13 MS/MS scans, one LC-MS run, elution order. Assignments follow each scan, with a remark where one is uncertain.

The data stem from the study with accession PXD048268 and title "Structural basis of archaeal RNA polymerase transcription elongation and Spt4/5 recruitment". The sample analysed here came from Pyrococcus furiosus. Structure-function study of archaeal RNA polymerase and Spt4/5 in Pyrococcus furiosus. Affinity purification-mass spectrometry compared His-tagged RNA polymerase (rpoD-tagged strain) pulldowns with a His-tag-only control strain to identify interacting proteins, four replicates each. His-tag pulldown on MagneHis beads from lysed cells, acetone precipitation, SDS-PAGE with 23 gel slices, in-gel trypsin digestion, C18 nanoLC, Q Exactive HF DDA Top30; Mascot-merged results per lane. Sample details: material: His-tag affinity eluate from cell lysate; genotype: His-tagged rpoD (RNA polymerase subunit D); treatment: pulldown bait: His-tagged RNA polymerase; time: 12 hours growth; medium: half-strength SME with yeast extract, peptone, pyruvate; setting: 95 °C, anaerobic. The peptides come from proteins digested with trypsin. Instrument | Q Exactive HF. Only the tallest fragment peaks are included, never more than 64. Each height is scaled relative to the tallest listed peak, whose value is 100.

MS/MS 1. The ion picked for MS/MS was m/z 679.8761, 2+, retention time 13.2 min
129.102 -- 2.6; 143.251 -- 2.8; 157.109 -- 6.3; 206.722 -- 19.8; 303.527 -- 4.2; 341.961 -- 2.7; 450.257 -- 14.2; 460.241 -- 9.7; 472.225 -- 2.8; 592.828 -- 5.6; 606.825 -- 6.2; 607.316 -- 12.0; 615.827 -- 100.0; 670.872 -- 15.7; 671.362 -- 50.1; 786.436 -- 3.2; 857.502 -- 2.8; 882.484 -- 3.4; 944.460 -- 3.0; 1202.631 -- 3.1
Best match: RETSVAVRPSEK, strong, 90%
Bonds covered: 4 of 11
Species: Pyrococcus furiosus
Annotated peaks:
129.102: y1-H2O
450.257: b8++
460.241: y4
592.828: y11-H2O++
606.825: b11++
670.872: precursor-H2O++
671.362: precursor-NH3++
786.436: y7
882.484: b8-NH3
1202.631: y11

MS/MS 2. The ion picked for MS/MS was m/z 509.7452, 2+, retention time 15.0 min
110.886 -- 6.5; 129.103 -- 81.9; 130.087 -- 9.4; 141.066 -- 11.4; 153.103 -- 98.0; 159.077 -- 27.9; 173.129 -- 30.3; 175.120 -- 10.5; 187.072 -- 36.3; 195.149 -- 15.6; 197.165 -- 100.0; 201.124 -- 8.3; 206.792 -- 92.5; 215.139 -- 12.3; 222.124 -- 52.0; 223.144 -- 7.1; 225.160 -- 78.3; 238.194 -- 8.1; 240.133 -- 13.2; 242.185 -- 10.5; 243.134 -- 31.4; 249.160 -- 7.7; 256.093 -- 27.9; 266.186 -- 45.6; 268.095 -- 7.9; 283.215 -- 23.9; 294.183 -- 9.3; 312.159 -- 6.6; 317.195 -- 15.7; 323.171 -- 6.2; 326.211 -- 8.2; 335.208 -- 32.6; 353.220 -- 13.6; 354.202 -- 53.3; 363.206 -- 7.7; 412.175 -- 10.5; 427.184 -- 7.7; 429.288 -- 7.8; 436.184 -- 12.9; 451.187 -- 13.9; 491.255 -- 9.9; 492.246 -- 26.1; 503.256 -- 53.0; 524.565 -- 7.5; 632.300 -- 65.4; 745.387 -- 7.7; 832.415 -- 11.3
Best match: GESIEGEAAR, very strong, 99%
Bonds covered: 6 of 9
Species: Pyrococcus furiosus
Annotated peaks:
159.077: a2
175.120: y1
187.072: b2
256.093: b3-H2O
317.195: y3
503.256: y5
632.300: y6
745.387: y7
832.415: y8

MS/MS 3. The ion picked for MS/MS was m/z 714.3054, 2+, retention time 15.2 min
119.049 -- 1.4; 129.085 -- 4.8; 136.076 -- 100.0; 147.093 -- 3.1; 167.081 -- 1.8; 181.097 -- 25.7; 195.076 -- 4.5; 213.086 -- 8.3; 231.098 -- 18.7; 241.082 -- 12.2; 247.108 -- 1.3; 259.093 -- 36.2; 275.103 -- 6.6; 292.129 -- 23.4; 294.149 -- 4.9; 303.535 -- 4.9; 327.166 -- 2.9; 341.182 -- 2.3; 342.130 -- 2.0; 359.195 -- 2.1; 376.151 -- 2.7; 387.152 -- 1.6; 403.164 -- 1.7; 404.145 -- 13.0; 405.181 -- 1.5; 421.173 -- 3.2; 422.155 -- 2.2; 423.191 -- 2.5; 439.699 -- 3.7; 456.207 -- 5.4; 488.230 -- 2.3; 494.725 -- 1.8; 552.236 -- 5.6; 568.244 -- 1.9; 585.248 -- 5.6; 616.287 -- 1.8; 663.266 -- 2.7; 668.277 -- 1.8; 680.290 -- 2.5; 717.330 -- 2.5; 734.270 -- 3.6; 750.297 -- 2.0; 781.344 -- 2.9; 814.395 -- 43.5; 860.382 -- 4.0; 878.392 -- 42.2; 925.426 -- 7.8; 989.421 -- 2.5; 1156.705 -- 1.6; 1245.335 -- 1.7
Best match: EEYQPTQEEM(ox)K, very strong, 99%
Bonds covered: 8 of 10
Species: Pyrococcus furiosus
Annotated peaks:
136.076: Imm-Y
231.098: a2
241.082: b2-H2O
259.093: b2
292.129: int. YQ
294.149: y2
327.166: int. QPT
359.195: y3-CH4SO
387.152: int. QEE
403.164: int. EYQ-H2O
404.145: b3-H2O
405.181: y3-H2O
421.173: int. EYQ
422.155: b3
423.191: y3
439.699: y7++
456.207: int. PTQE
494.725: y8-H2O++
552.236: y4
585.248: int. PTQEE
663.266: y5-NH3
680.290: y5
781.344: y6
814.395: y7-CH4SO
860.382: y7-H2O
878.392: y7
989.421: y8-NH3

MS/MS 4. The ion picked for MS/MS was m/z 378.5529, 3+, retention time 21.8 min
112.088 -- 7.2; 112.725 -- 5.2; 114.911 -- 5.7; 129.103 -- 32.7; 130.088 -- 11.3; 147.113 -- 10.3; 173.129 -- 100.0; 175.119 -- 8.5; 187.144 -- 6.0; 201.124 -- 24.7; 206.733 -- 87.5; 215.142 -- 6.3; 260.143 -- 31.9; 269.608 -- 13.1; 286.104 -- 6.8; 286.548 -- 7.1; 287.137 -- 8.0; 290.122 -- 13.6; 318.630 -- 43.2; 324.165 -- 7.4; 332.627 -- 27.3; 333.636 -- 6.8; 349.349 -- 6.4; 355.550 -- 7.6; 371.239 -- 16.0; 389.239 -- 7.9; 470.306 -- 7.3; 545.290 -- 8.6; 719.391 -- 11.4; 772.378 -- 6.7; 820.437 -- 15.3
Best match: ISLTSDKLEK, strong, 90%
Bonds covered: 5 of 9
Species: Pyrococcus furiosus
Annotated peaks:
129.103: y1-H2O
130.088: y1-NH3
147.113: y1
173.129: a2
201.124: b2
389.239: y3
719.391: y6
820.437: y7

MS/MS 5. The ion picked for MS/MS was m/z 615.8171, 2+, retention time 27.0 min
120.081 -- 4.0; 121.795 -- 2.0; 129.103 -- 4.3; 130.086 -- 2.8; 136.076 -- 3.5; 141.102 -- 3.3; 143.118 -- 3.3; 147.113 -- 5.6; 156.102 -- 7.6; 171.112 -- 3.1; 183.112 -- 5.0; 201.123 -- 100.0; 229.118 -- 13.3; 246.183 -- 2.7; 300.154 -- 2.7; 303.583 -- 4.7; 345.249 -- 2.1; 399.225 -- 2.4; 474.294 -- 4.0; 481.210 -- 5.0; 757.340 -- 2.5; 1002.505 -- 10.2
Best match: DIGGDEAVEVVK, strong, 90%
Bonds covered: 5 of 11
Species: Pyrococcus furiosus
Annotated peaks:
129.103: y1-H2O
130.086: y1-NH3
143.118: int. IG-CO
147.113: y1
171.112: int. IG
201.123: a2
229.118: b2
246.183: y2
300.154: int. EAV
345.249: y3
399.225: int. AVEV
474.294: y4
757.340: b8
1002.505: y10

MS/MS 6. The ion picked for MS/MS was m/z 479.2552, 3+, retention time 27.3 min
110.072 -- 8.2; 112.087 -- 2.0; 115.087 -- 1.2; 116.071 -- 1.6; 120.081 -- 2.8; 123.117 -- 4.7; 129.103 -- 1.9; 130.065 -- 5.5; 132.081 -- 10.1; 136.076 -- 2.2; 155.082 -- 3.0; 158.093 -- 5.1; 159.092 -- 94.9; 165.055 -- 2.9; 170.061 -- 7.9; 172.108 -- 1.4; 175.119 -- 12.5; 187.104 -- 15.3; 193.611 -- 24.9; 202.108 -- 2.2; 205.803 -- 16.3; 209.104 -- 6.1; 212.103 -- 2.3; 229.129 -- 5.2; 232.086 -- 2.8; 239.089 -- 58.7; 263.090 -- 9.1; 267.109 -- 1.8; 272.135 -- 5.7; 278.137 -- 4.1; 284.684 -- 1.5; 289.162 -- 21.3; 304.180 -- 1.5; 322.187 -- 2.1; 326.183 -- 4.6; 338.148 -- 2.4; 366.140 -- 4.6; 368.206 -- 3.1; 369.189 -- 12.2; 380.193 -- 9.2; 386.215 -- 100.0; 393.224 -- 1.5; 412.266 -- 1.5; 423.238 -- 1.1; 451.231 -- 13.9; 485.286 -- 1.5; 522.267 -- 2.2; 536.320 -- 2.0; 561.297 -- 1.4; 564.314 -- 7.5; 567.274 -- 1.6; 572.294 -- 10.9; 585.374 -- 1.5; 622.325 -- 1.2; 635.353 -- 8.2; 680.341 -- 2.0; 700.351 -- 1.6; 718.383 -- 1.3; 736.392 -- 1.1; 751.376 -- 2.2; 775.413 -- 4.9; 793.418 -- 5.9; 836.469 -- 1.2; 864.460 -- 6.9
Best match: IEHALATGAWPGGR, very strong, 99%
Bonds covered: 10 of 13
Species: Pyrococcus furiosus
Annotated peaks:
110.072: Imm-H
112.087: Imm-R-NH3
155.082: int. PG
158.093: y1-NH3
159.092: Imm-W
175.119: y1
193.611: y4++
209.104: int. HA
212.103: int. PGG
267.109: int. EH
272.135: y3-NH3
278.137: y5-NH3++
289.162: y3
322.187: int. HAL
338.148: int. EHA
368.206: y4-H2O
369.189: y4-NH3
380.193: b3
386.215: y4
393.224: int. HALA
423.238: a4
451.231: b4
536.320: a5
564.314: b5
572.294: y5
635.353: b6
700.351: y7
718.383: b7-H2O
775.413: b8-H2O
793.418: b8
836.469: a9
864.460: b9

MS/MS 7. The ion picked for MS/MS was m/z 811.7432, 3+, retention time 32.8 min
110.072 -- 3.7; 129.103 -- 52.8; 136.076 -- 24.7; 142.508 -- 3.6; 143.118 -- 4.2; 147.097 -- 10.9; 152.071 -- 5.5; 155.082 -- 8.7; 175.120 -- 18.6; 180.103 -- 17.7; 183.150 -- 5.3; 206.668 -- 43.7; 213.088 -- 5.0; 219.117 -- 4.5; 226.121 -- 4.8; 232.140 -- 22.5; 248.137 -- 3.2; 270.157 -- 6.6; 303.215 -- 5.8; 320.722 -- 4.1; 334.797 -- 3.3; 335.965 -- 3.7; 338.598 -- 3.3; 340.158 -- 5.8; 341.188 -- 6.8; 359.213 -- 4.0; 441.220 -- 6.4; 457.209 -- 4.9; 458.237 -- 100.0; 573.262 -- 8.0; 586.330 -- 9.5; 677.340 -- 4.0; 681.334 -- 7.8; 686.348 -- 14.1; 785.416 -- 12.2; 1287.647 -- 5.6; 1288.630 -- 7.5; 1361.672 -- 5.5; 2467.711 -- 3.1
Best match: KMVLNGPDKYPGANYVIDPEGR, strong, 90%
Bonds covered: 8 of 21
Annotated peaks:
136.076: Imm-Y
155.082: int. GP
175.120: y1
213.088: int. PD
226.121: int. PGA
232.140: y2
359.213: b3
458.237: y4
573.262: y5
686.348: y6
785.416: y7
1287.647: y12

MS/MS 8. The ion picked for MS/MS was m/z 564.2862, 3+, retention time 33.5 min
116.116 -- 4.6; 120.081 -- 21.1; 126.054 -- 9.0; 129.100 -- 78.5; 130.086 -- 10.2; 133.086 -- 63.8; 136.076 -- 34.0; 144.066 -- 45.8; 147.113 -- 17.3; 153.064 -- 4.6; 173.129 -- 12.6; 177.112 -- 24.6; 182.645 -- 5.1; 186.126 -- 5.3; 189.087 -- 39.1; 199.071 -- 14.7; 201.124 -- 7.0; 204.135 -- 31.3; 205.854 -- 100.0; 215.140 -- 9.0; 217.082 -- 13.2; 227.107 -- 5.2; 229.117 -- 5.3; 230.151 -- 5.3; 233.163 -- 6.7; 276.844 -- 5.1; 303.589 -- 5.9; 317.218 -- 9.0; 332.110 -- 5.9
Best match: DTDLTKEEAEEILGK, strong, 90%
Bonds covered: 5 of 14
Species: Pyrococcus furiosus
Annotated peaks:
130.086: y1-NH3
147.113: y1
189.087: a2
199.071: b2-H2O
204.135: y2
217.082: b2
317.218: y3
332.110: b3

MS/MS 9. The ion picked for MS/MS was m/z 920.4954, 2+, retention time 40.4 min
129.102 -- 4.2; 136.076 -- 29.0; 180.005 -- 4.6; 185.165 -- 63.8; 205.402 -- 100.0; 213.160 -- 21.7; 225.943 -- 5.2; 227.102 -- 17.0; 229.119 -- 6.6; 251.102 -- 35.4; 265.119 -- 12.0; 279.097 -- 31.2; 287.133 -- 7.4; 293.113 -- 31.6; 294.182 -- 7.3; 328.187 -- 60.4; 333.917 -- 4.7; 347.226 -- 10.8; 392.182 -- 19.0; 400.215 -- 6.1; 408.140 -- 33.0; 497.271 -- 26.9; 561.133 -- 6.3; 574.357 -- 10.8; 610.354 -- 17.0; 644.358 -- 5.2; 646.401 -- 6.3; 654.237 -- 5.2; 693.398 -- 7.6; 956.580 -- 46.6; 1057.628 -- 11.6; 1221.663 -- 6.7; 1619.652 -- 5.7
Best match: VIDYEYTPLTANITVK, strong, 90%
Bonds covered: 6 of 15
Species: Pyrococcus furiosus
Annotated peaks:
129.102: y1-H2O
136.076: Imm-Y
185.165: a2
213.160: b2
287.133: int. TAN
328.187: b3
347.226: y3
392.182: int. IDY
408.140: int. DYE
497.271: int. PLTAN
574.357: y5
610.354: int. PLTANI
956.580: y9
1057.628: y10

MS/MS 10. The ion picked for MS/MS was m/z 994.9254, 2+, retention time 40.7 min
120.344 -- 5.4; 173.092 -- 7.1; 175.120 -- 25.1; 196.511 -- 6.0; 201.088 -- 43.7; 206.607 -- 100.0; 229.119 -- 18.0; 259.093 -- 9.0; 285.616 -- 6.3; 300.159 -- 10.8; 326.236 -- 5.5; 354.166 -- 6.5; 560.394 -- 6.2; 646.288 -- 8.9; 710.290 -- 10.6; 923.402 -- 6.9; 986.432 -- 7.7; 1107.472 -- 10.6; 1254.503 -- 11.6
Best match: EAVEELM(ox)NAFEWM(ox)SDR, strong, 90%
Bonds covered: 4 of 15
Species: Pyrococcus furiosus
Annotated peaks:
173.092: a2
175.120: y1
201.088: b2
300.159: b3
710.290: y5
986.432: b9-NH3

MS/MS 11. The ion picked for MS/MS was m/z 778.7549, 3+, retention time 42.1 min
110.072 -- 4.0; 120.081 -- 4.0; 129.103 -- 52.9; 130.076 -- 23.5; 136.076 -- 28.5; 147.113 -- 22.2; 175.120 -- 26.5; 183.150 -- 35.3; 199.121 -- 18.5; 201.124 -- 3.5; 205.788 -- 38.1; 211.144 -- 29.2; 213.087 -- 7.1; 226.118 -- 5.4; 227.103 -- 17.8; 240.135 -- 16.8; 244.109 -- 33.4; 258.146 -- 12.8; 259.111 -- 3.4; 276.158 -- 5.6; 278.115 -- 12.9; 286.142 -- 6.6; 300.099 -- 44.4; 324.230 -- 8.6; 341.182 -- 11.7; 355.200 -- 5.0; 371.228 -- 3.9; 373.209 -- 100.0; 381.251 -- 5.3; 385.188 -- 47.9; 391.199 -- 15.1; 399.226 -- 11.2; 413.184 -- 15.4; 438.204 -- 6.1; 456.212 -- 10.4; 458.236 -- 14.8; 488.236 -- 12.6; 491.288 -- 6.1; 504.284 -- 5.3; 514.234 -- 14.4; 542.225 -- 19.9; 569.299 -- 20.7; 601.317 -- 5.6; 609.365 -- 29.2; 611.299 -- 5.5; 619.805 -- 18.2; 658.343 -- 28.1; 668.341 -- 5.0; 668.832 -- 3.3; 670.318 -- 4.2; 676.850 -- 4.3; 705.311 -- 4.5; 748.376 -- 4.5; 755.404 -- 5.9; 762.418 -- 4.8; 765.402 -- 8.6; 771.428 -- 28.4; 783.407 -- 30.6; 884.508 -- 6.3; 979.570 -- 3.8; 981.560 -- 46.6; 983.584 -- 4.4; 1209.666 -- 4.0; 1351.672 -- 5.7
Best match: DWLEKIPDKDLPLLGLDPEK, strong, 90%
Bonds covered: 10 of 19
Annotated peaks:
129.103: y1-H2O
147.113: y1
258.146: y2-H2O
276.158: y2
286.142: int. GLD
324.230: int. LPL
341.182: int. PDK
355.200: y3-H2O
371.228: int. LEK
373.209: y3
381.251: int. PLLG
399.226: int. LGLD
456.212: int. PDKD
488.236: y4
491.288: y9++
601.317: y5
609.365: int. PLLGLD
658.343: y6
668.341: b11-H2O++
668.832: b11-NH3++
771.428: y7
884.508: y8
981.560: y9
1209.666: y11

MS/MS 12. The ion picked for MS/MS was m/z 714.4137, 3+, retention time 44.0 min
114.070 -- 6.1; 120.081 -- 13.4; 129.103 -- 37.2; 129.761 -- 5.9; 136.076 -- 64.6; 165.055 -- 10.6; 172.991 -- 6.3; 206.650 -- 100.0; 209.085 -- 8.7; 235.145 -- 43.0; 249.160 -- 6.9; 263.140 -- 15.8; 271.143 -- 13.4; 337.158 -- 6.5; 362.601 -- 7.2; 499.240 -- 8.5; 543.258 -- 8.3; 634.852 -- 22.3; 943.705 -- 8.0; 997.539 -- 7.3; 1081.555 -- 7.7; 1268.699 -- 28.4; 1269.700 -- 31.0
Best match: not identified

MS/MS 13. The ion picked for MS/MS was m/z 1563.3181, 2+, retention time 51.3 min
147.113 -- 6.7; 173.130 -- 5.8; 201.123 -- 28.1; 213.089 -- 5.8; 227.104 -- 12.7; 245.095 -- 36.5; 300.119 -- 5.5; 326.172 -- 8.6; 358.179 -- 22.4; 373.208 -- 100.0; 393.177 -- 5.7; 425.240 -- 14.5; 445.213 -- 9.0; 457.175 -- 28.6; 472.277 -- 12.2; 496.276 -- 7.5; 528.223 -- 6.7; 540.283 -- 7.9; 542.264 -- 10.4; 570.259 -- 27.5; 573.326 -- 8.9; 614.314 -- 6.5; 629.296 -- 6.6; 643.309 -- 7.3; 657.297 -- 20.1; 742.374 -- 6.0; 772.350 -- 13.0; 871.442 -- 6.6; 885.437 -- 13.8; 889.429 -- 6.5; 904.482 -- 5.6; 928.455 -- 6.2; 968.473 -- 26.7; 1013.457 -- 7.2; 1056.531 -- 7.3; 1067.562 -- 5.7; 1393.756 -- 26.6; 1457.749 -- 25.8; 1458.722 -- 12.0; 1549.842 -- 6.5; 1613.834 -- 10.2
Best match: TVISPDPM(ox)ISINEVGVPVEVAM(ox)ELTVPEK, strong, 90%
Bonds covered: 7 of 28
Annotated peaks:
147.113: y1
173.130: a2
201.123: b2
300.119: int. SPD
326.172: int. PVE
358.179: int. PM(ox)I
373.208: y3
425.240: int. VPVE
445.213: int. PM(ox)IS
457.175: int. PDPM(ox)
472.277: y4
496.276: int. PVEVA
570.259: int. PDPM(ox)I
573.326: y5
643.309: int. PVEVAM(ox)
1393.756: y13-CH4SO
1457.749: y13
1549.842: y15-CH4SO
1613.834: y15